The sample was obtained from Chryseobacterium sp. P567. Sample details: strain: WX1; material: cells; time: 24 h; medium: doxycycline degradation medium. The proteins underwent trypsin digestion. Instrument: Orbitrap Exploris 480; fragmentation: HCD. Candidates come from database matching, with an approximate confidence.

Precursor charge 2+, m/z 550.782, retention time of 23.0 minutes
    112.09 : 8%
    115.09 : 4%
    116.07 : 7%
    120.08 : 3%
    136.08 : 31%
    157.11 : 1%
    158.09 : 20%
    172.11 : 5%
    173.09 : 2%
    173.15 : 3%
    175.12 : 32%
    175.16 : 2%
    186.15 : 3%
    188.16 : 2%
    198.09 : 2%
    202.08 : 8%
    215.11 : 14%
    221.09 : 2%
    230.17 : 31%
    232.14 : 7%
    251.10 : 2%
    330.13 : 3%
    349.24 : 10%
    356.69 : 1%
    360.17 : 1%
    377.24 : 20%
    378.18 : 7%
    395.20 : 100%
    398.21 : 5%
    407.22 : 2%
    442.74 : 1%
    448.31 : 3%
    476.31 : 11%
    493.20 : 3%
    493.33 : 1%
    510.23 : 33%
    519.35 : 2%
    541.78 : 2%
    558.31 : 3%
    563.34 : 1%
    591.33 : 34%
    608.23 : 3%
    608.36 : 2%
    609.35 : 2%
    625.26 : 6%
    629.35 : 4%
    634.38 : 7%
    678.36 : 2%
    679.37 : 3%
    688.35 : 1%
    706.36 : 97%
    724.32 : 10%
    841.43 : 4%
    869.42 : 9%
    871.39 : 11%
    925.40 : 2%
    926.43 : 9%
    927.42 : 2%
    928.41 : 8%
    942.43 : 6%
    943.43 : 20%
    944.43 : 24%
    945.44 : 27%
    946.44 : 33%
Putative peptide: [TMT6plex]-FVDDYGR
P(correct): 0.99
Elemental formula: C47[13C]4H74N11[15N]O15
Theoretical neutral mass: 1099.5501 Da
Residues the ladder does not order: none
Annotation:
112.09 imm. R-NH3
120.08 imm. F
136.08 imm. Y
157.11 y(1)-H2O
158.09 y(1)-NH3
175.12 y(1)
215.11 y(2)-NH3
221.09 int. YG
230.17 intact tag
232.14 y(2)
330.13 int. VDD
349.24 a(1)
377.24 b(1)
378.18 y(3)-NH3
395.20 y(3)
448.31 a(2)
476.31 b(2)
493.20 y(4)-NH3
510.23 y(4)
541.78 parent-H2O++
563.34 a(3)
591.33 b(3)
608.23 y(5)-NH3
625.26 y(5)
678.36 a(4)
688.35 b(4)-H2O
706.36 b(4)
724.32 y(6)
841.43 a(5)
869.42 b(5)